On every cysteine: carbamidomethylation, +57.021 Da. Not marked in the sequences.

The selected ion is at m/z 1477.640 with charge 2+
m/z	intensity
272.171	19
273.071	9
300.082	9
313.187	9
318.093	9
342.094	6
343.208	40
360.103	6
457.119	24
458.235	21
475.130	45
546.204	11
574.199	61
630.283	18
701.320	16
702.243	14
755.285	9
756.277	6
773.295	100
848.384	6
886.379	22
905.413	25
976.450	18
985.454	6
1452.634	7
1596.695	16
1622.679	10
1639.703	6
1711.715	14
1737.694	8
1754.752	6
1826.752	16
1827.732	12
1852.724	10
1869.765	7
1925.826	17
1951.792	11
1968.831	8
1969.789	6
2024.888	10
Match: no peptide assigned

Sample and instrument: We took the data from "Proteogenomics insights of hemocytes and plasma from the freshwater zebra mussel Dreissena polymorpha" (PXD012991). Species sampled: Dreissena polymorpha. Digestion was done with trypsin. Tandem mass spectra were obtained on Q Exactive.